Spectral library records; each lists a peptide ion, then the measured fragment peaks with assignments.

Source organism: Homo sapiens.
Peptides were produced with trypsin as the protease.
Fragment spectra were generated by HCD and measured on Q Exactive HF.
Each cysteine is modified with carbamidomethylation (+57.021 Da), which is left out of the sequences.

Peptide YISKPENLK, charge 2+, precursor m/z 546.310
    129.102 ... 59 = y1-H2O
    130.086 ... 15 = y1-NH3
    136.076 ... 82 = imm(Y)
    147.113 ... 24 = y1
    159.113 ... 9
    169.097 ... 13
    175.119 ... 26
    201.123 ... 8 = int. IS
    216.134 ... 25 = int. SK
    234.145 ... 12
    240.134 ... 11
    249.159 ... 100 = a2
    267.110 ... 6
    277.154 ... 20 = b2
    303.972 ... 6
    335.149 ... 13
    341.145 ... 9 = int. PEN
    347.230 ... 6
    374.241 ... 6 = y3
    400.702 ... 6
    408.238 ... 8 = y7++
    426.234 ... 7
    430.705 ... 7
    454.230 ... 7 = int. PENL
    464.191 ... 13
    464.777 ... 11 = y8++
    488.220 ... 14
    524.782 ... 9
    536.786 ... 7
    537.298 ... 14 = p-H2O++
    593.229 ... 21
    598.809 ... 7
    600.335 ... 72 = y5
    665.323 ... 8
    722.276 ... 11
    728.429 ... 8 = y6
    809.303 ... 10
    815.462 ... 89 = y7
    832.417 ... 7 = b7
    851.461 ... 7
Estimated confidence: 0.99